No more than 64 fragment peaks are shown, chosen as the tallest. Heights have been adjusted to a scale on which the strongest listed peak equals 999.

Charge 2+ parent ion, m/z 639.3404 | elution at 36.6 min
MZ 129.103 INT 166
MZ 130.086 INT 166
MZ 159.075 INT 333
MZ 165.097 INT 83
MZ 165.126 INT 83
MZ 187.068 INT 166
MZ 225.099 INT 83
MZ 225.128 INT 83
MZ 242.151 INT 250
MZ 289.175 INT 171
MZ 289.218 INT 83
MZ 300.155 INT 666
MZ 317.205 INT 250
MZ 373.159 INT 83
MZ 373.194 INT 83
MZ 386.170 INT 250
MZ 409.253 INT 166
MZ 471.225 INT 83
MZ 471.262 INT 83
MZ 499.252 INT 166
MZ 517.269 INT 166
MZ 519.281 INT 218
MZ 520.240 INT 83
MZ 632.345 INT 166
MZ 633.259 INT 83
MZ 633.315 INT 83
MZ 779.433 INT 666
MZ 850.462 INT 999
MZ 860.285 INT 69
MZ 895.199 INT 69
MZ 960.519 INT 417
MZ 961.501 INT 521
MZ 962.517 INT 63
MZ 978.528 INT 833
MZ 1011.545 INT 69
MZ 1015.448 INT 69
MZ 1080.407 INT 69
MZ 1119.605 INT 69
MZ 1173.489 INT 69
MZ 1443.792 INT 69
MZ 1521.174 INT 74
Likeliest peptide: DAIQAFLTEAAK, 0.90
PTMs: none; Theoretical neutral mass: 1276.6663 Da; Precursor error: -0.1 ppm; Bond coverage: 5 of 11; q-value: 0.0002; Protein match: Protein MODIFIED TRANSPORT TO THE VACUOLE 1 (LOC101509718, A0A1S2Z7A3); Organism: Cicer arietinum; Neutral mass: 1276.666 Da; Residues whose order the peaks leave open: D1-A2, F6-L7, T8-K12
Identified fragments:
850.46,y8
978.53,y9
300.16,b3
779.43,y7
961.50,y9-17
960.52,y9-18
159.08,a2
242.15,internal-IQ
519.28,y5
129.10,y1-18
130.09,y1-17
187.07,b2
499.25,b5

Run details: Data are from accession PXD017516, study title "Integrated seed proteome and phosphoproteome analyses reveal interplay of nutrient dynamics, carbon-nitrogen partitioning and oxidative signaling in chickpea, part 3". Material from Cicer arietinum was analysed. Sample details: material: seed; extract: TiO2 phosphopeptide enrichment. Proteins were cut into peptides with trypsin. The spectra were recorded on TripleTOF 6600.